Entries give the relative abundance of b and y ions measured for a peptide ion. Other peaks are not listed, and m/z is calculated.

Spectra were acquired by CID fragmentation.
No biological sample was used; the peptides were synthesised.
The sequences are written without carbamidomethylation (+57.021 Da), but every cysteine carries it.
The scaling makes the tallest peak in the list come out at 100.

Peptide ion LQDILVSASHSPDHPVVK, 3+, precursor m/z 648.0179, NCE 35
moz=242.150; ab=7; ion=b2+ / moz=246.181; ab=1; ion=y2+ / moz=290.184; ab=1; ion=y5++ / moz=345.250; ab=1; ion=y3+ / moz=357.177; ab=6; ion=b3+
moz=396.224; ab=1; ion=y7++ / moz=439.740; ab=1; ion=y8++ / moz=442.302; ab=5; ion=y4+ / moz=470.261; ab=4; ion=b4+ / moz=508.270; ab=1; ion=y9++
moz=532.790; ab=2; ion=b10++ / moz=551.786; ab=2; ion=y10++ / moz=576.306; ab=2; ion=b11++ / moz=579.361; ab=5; ion=y5+ / moz=583.345; ab=3; ion=b5+
moz=587.304; ab=3; ion=y11++ / moz=680.354; ab=7; ion=y13++ / moz=682.346; ab=3; ion=b13++ / moz=682.413; ab=3; ion=b6+ / moz=694.388; ab=1; ion=y6+
moz=736.896; ab=24; ion=y14++ / moz=750.876; ab=2; ion=b14++ / moz=769.445; ab=1; ion=b7+ / moz=791.441; ab=3; ion=y7+ / moz=793.438; ab=11; ion=y15++
moz=799.402; ab=1; ion=b15++ / moz=840.483; ab=1; ion=b8+ / moz=848.936; ab=5; ion=b16++ / moz=850.952; ab=100; ion=y16++ / moz=878.473; ab=4; ion=y8+
moz=898.471; ab=3; ion=b17++ / moz=914.981; ab=7; ion=y17++ / moz=927.515; ab=1; ion=b9+ / moz=1015.532; ab=1; ion=y9+ / moz=1064.573; ab=1; ion=b10+
moz=1102.564; ab=1; ion=y10+ / moz=1151.605; ab=1; ion=b11+ / moz=1260.633; ab=1; ion=y12+

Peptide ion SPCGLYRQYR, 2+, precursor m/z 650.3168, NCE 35
moz=185.092; ab=2; ion=b2+ / moz=338.182; ab=24; ion=y2+ / moz=345.123; ab=19; ion=b3+ / moz=393.206; ab=5; ion=y5++ / moz=402.144; ab=16; ion=b4+
moz=417.700; ab=3; ion=b7++ / moz=466.241; ab=59; ion=y3+ / moz=478.259; ab=53; ion=y7++ / moz=481.729; ab=9; ion=b8++ / moz=515.228; ab=23; ion=b5+
moz=558.274; ab=64; ion=y8++ / moz=563.261; ab=29; ion=b9++ / moz=606.801; ab=55; ion=y9++ / moz=622.342; ab=34; ion=y4+ / moz=678.292; ab=10; ion=b6+
moz=785.405; ab=11; ion=y5+ / moz=834.393; ab=37; ion=b7+ / moz=898.489; ab=3; ion=y6+ / moz=955.511; ab=13; ion=y7+ / moz=962.451; ab=30; ion=b8+
moz=1115.542; ab=5; ion=y8+ / moz=1125.515; ab=100; ion=b9+

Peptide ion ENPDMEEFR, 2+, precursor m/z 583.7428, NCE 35
moz=175.119; ab=5; ion=y1+ / moz=244.093; ab=10; ion=b2+ / moz=290.640; ab=1; ion=y4++ / moz=322.187; ab=32; ion=y2+ / moz=341.146; ab=3; ion=b3+
moz=356.160; ab=2; ion=y5++ / moz=413.674; ab=1; ion=y6++ / moz=451.230; ab=25; ion=y3+ / moz=456.173; ab=4; ion=b4+ / moz=462.200; ab=100; ion=y7++
moz=519.221; ab=7; ion=y8++ / moz=580.273; ab=1; ion=y4+ / moz=711.313; ab=10; ion=y5+ / moz=716.256; ab=2; ion=b6+ / moz=826.340; ab=5; ion=y6+
moz=845.298; ab=3; ion=b7+ / moz=923.393; ab=50; ion=y7+ / moz=992.367; ab=1; ion=b8+ / moz=1037.436; ab=1; ion=y8+

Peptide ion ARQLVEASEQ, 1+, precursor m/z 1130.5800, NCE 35
moz=356.204; ab=2; ion=b3+ / moz=363.151; ab=1; ion=y3+ / moz=434.188; ab=1; ion=y4+ / moz=469.288; ab=3; ion=b4+ / moz=563.231; ab=2; ion=y5+
moz=568.357; ab=6; ion=b5+ / moz=662.299; ab=2; ion=y6+ / moz=697.399; ab=47; ion=b6+ / moz=768.436; ab=7; ion=b7+ / moz=775.383; ab=1; ion=y7+
moz=855.468; ab=8; ion=b8+ / moz=903.442; ab=1; ion=y8+ / moz=984.511; ab=100; ion=b9+ / moz=1059.543; ab=2; ion=y9+

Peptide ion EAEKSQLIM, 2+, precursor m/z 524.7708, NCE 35
moz=150.058; ab=18; ion=y1+ / moz=201.087; ab=5; ion=b2+ / moz=263.142; ab=65; ion=y2+ / moz=273.132; ab=1; ion=b5++ / moz=330.130; ab=4; ion=b3+
moz=337.161; ab=1; ion=b6++ / moz=360.210; ab=3; ion=y6++ / moz=376.226; ab=14; ion=y3+ / moz=393.703; ab=13; ion=b7++ / moz=424.731; ab=3; ion=y7++
moz=450.245; ab=100; ion=b8++ / moz=458.225; ab=7; ion=b4+ / moz=460.250; ab=6; ion=y8++ / moz=504.285; ab=7; ion=y4+ / moz=545.257; ab=2; ion=b5+
moz=591.317; ab=9; ion=y5+ / moz=673.315; ab=5; ion=b6+ / moz=719.412; ab=12; ion=y6+ / moz=786.399; ab=71; ion=b7+ / moz=848.455; ab=11; ion=y7+
moz=899.483; ab=54; ion=b8+ / moz=919.492; ab=1; ion=y8+

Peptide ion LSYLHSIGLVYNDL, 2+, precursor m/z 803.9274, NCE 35
moz=247.129; ab=1; ion=y2+ / moz=361.172; ab=7; ion=y3+ / moz=364.187; ab=1; ion=b3+ / moz=436.237; ab=1; ion=b8++ / moz=477.271; ab=1; ion=b4+
moz=524.235; ab=37; ion=y4+ / moz=542.313; ab=1; ion=b10++ / moz=614.330; ab=5; ion=b5+ / moz=623.304; ab=29; ion=y5+ / moz=680.867; ab=5; ion=b12++
moz=701.362; ab=4; ion=b6+ / moz=703.869; ab=4; ion=y12++ / moz=736.388; ab=4; ion=y6+ / moz=738.380; ab=20; ion=b13++ / moz=747.385; ab=2; ion=y13++
moz=793.409; ab=3; ion=y7+ / moz=814.446; ab=13; ion=b7+ / moz=871.467; ab=7; ion=b8+ / moz=906.493; ab=2; ion=y8+ / moz=984.551; ab=64; ion=b9+
moz=993.525; ab=3; ion=y9+ / moz=1083.620; ab=100; ion=b10+ / moz=1130.584; ab=5; ion=y10+ / moz=1243.668; ab=2; ion=y11+ / moz=1246.683; ab=22; ion=b11+
moz=1360.726; ab=3; ion=b12+ / moz=1406.731; ab=1; ion=y12+ / moz=1475.753; ab=1; ion=b13+ / moz=1493.763; ab=1; ion=y13+

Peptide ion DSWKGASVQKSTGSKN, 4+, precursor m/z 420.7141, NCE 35
moz=131.081; ab=1; ion=y2++ / moz=133.061; ab=2; ion=y1+ / moz=203.066; ab=9; ion=b2+ / moz=203.108; ab=9; ion=y4++ / moz=241.133; ab=1; ion=y7+++
moz=259.124; ab=1; ion=b4++ / moz=261.156; ab=1; ion=y2+ / moz=283.819; ab=2; ion=y8+++ / moz=287.635; ab=1; ion=b5++ / moz=297.148; ab=1; ion=y6++
moz=316.842; ab=3; ion=y9+++ / moz=323.153; ab=5; ion=b6++ / moz=345.852; ab=9; ion=y10+++ / moz=348.188; ab=1; ion=y3+ / moz=361.196; ab=2; ion=y7++
moz=363.189; ab=3; ion=b10+++ / moz=366.669; ab=4; ion=b7++ / moz=369.532; ab=3; ion=y11+++ / moz=389.146; ab=7; ion=b3+ / moz=392.200; ab=24; ion=b11+++
moz=405.209; ab=100; ion=y4+ / moz=416.203; ab=1; ion=b8++ / moz=425.225; ab=6; ion=y8++ / moz=425.882; ab=3; ion=b12+++ / moz=431.237; ab=9; ion=y13+++
moz=444.890; ab=2; ion=b13+++ / moz=473.900; ab=2; ion=b14+++ / moz=474.759; ab=16; ion=y9++ / moz=480.233; ab=4; ion=b9++ / moz=493.263; ab=94; ion=y14+++
moz=506.257; ab=10; ion=y5+ / moz=516.599; ab=14; ion=b15+++ / moz=517.241; ab=9; ion=b4+ / moz=518.275; ab=19; ion=y10++ / moz=522.274; ab=12; ion=y15+++
moz=544.280; ab=1; ion=b10++ / moz=553.794; ab=1; ion=y11++ / moz=574.262; ab=1; ion=b5+ / moz=582.304; ab=3; ion=y12++ / moz=587.796; ab=1; ion=b11++
moz=593.289; ab=2; ion=y6+ / moz=638.320; ab=1; ion=b12++ / moz=645.299; ab=2; ion=b6+ / moz=646.352; ab=1; ion=y13++ / moz=666.831; ab=1; ion=b13++
moz=710.347; ab=1; ion=b14++ / moz=721.384; ab=1; ion=y7+ / moz=732.331; ab=2; ion=b7+ / moz=739.392; ab=1; ion=y14++ / moz=782.908; ab=1; ion=y15++
moz=831.400; ab=1; ion=b8+ / moz=849.442; ab=1; ion=y8+ / moz=959.458; ab=1; ion=b9+

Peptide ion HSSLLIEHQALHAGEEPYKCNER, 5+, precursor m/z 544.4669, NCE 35
moz=175.119; ab=43; ion=y1+ / moz=213.111; ab=3; ion=b4++ / moz=225.098; ab=6; ion=b2+ / moz=236.115; ab=1; ion=y5+++ / moz=269.653; ab=3; ion=b5++
moz=289.621; ab=9; ion=y4++ / moz=290.469; ab=1; ion=y6+++ / moz=304.162; ab=2; ion=y2+ / moz=306.500; ab=1; ion=b8+++ / moz=312.130; ab=3; ion=b3+
moz=322.820; ab=1; ion=y7+++ / moz=326.195; ab=4; ion=b6++ / moz=349.186; ab=2; ion=b9+++ / moz=353.669; ab=12; ion=y5++ / moz=365.834; ab=1; ion=y8+++
moz=372.865; ab=8; ion=b10+++ / moz=410.559; ab=2; ion=b11+++ / moz=418.204; ab=9; ion=y3+ / moz=425.214; ab=9; ion=b4+ / moz=435.200; ab=11; ion=y6++
moz=451.535; ab=7; ion=y11+++ / moz=456.246; ab=46; ion=b12+++ / moz=459.246; ab=25; ion=b8++ / moz=479.925; ab=16; ion=b13+++ / moz=483.727; ab=62; ion=y7++
moz=497.221; ab=28; ion=y12+++ / moz=498.932; ab=13; ion=b14+++ / moz=523.275; ab=15; ion=b9++ / moz=538.298; ab=48; ion=b5+ / moz=548.248; ab=10; ion=y8++
moz=558.595; ab=32; ion=y14+++ / moz=558.793; ab=32; ion=b10++ / moz=578.235; ab=40; ion=y4+ / moz=584.960; ab=64; ion=b16+++ / moz=601.281; ab=18; ion=y15+++
moz=612.769; ab=7; ion=y9++ / moz=615.336; ab=34; ion=b11++ / moz=617.311; ab=40; ion=b17+++ / moz=641.280; ab=58; ion=y10++ / moz=646.967; ab=77; ion=y16+++
moz=651.382; ab=17; ion=b6+ / moz=676.799; ab=100; ion=y11++ / moz=689.982; ab=57; ion=y17+++ / moz=706.330; ab=14; ion=y5+ / moz=714.364; ab=4; ion=b19+++
moz=719.383; ab=2; ion=b13++ / moz=727.676; ab=51; ion=y18+++ / moz=745.328; ab=22; ion=y12++ / moz=765.371; ab=16; ion=y19+++ / moz=767.708; ab=1; ion=b20+++
moz=780.425; ab=14; ion=b7+ / moz=801.870; ab=5; ion=y13++ / moz=805.722; ab=2; ion=b21+++ / moz=837.389; ab=16; ion=y14++ / moz=848.736; ab=1; ion=b22+++
moz=869.393; ab=5; ion=y6+ / moz=876.937; ab=11; ion=b16++ / moz=901.418; ab=12; ion=y15++ / moz=917.484; ab=3; ion=b8+ / moz=925.463; ab=1; ion=b17++
moz=966.446; ab=7; ion=y7+ / moz=1006.995; ab=3; ion=b18++ / moz=1045.542; ab=1; ion=b9+ / moz=1095.489; ab=1; ion=y8+ / moz=1224.531; ab=1; ion=y9+
moz=1229.664; ab=2; ion=b11+ / moz=1281.553; ab=1; ion=y10+ / moz=1352.590; ab=1; ion=y11+

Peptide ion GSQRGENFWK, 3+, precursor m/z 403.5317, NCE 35
moz=145.061; ab=13; ion=b2+ / moz=147.113; ab=7; ion=y1+ / moz=167.100; ab=1; ion=y2++ / moz=215.114; ab=4; ion=b4++ / moz=243.625; ab=2; ion=b5++
moz=273.119; ab=2; ion=b3+ / moz=297.655; ab=6; ion=y4++ / moz=308.146; ab=11; ion=b6++ / moz=333.192; ab=10; ion=y2+ / moz=362.177; ab=4; ion=y5++
moz=365.167; ab=4; ion=b7++ / moz=429.220; ab=4; ion=b4+ / moz=438.702; ab=4; ion=b8++ / moz=468.738; ab=17; ion=y7++ / moz=480.261; ab=15; ion=y3+
moz=486.242; ab=3; ion=b5+ / moz=531.741; ab=8; ion=b9++ / moz=532.767; ab=100; ion=y8++ / moz=576.283; ab=4; ion=y9++ / moz=594.303; ab=21; ion=y4+
moz=615.284; ab=4; ion=b6+ / moz=723.346; ab=1; ion=y5+ / moz=729.327; ab=1; ion=b7+ / moz=780.367; ab=2; ion=y6+ / moz=876.396; ab=1; ion=b8+
moz=936.469; ab=1; ion=y7+

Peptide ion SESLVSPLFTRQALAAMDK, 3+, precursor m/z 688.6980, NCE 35
moz=197.094; ab=1; ion=y3++ / moz=217.082; ab=6; ion=b2+ / moz=262.140; ab=1; ion=y2+ / moz=268.131; ab=1; ion=y5++ / moz=304.114; ab=3; ion=b3+
moz=360.191; ab=1; ion=y7++ / moz=393.180; ab=1; ion=y3+ / moz=417.198; ab=4; ion=b4+ / moz=424.221; ab=1; ion=y8++ / moz=464.217; ab=1; ion=y4+
moz=502.271; ab=1; ion=y9++ / moz=516.266; ab=8; ion=b5+ / moz=535.254; ab=1; ion=y5+ / moz=552.795; ab=1; ion=y10++ / moz=603.298; ab=3; ion=b6+
moz=609.330; ab=1; ion=b11++ / moz=626.329; ab=3; ion=y11++ / moz=648.339; ab=2; ion=y6+ / moz=673.359; ab=1; ion=b12++ / moz=682.871; ab=3; ion=y12++
moz=700.351; ab=1; ion=b7+ / moz=708.878; ab=1; ion=b13++ / moz=719.376; ab=1; ion=y7+ / moz=731.398; ab=15; ion=y13++ / moz=765.420; ab=1; ion=b14++
moz=774.914; ab=78; ion=y14++ / moz=800.938; ab=1; ion=b15++ / moz=813.435; ab=1; ion=b8+ / moz=824.448; ab=71; ion=y15++ / moz=847.434; ab=1; ion=y8+
moz=880.990; ab=20; ion=y16++ / moz=901.977; ab=1; ion=b17++ / moz=924.506; ab=100; ion=y17++ / moz=959.491; ab=1; ion=b18++ / moz=960.504; ab=1; ion=b9+
moz=989.027; ab=1; ion=y18++ / moz=1003.535; ab=1; ion=y9+ / moz=1061.551; ab=1; ion=b10+ / moz=1104.583; ab=1; ion=y10+ / moz=1217.652; ab=1; ion=b11+
moz=1600.869; ab=1; ion=b15+ / moz=1671.906; ab=1; ion=b16+

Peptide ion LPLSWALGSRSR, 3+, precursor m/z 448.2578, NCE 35
moz=175.119; ab=1; ion=y1+ / moz=209.630; ab=1; ion=y3++ / moz=211.144; ab=9; ion=b2+ / moz=253.146; ab=1; ion=y4++ / moz=262.151; ab=1; ion=y2+
moz=281.656; ab=1; ion=y5++ / moz=324.228; ab=2; ion=b3+ / moz=338.198; ab=1; ion=y6++ / moz=373.717; ab=4; ion=y7++ / moz=418.252; ab=1; ion=y3+
moz=466.757; ab=13; ion=y8++ / moz=505.284; ab=1; ion=y4+ / moz=510.273; ab=49; ion=y9++ / moz=541.311; ab=1; ion=b10++ / moz=562.306; ab=1; ion=y5+
moz=566.815; ab=100; ion=y10++ / moz=584.827; ab=1; ion=b11++ / moz=597.340; ab=1; ion=b5+ / moz=615.341; ab=42; ion=y11++ / moz=668.377; ab=1; ion=b6+
moz=675.390; ab=1; ion=y6+ / moz=746.427; ab=1; ion=y7+ / moz=781.461; ab=1; ion=b7+ / moz=838.482; ab=1; ion=b8+ / moz=932.506; ab=1; ion=y8+

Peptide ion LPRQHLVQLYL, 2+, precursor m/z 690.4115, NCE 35
moz=211.144; ab=1; ion=b2+ / moz=295.165; ab=3; ion=y2+ / moz=316.685; ab=1; ion=b5++ / moz=367.245; ab=1; ion=b3+ / moz=373.227; ab=2; ion=b6++
moz=408.249; ab=2; ion=y3+ / moz=422.761; ab=3; ion=b7++ / moz=443.263; ab=1; ion=y7++ / moz=486.791; ab=33; ion=b8++ / moz=495.304; ab=3; ion=b4+
moz=507.293; ab=1; ion=y8++ / moz=536.308; ab=6; ion=y4+ / moz=543.333; ab=69; ion=b9++ / moz=585.343; ab=1; ion=y9++ / moz=624.864; ab=100; ion=b10++
moz=632.363; ab=6; ion=b5+ / moz=633.870; ab=14; ion=y10++ / moz=635.376; ab=3; ion=y5+ / moz=745.447; ab=10; ion=b6+ / moz=748.460; ab=1; ion=y6+
moz=844.515; ab=21; ion=b7+ / moz=885.519; ab=1; ion=y7+ / moz=972.574; ab=9; ion=b8+ / moz=1013.578; ab=1; ion=y8+ / moz=1085.658; ab=4; ion=b9+
moz=1248.721; ab=1; ion=b10+ / moz=1266.732; ab=1; ion=y10+

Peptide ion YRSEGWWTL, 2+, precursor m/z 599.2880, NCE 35
moz=233.150; ab=22; ion=y2+ / moz=297.138; ab=1; ion=b5++ / moz=320.172; ab=4; ion=b2+ / moz=390.177; ab=1; ion=b6++ / moz=407.204; ab=2; ion=b3+
moz=419.229; ab=21; ion=y3+ / moz=483.217; ab=7; ion=b7++ / moz=533.741; ab=100; ion=b8++ / moz=536.246; ab=6; ion=b4+ / moz=593.268; ab=3; ion=b5+
moz=605.308; ab=1; ion=y4+ / moz=662.330; ab=1; ion=y5+ / moz=779.347; ab=45; ion=b6+ / moz=791.372; ab=1; ion=y6+ / moz=878.404; ab=5; ion=y7+
moz=965.426; ab=47; ion=b7+ / moz=1034.505; ab=1; ion=y8+ / moz=1066.474; ab=10; ion=b8+

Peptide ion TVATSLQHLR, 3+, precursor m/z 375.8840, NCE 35
moz=144.605; ab=1; ion=y2++ / moz=175.119; ab=5; ion=y1+ / moz=201.123; ab=100; ion=b2+ / moz=213.135; ab=2; ion=y3++ / moz=272.160; ab=5; ion=b3+
moz=277.164; ab=2; ion=y4++ / moz=288.203; ab=3; ion=y2+ / moz=333.706; ab=2; ion=y5++ / moz=373.208; ab=1; ion=b4+ / moz=377.222; ab=1; ion=y6++
moz=419.725; ab=1; ion=b8++ / moz=425.262; ab=7; ion=y3+ / moz=476.267; ab=1; ion=b9++ / moz=512.799; ab=19; ion=y9++ / moz=553.320; ab=4; ion=y4+
moz=573.324; ab=1; ion=b6+ / moz=666.405; ab=1; ion=y5+ / moz=753.437; ab=2; ion=y6+ / moz=854.484; ab=1; ion=y7+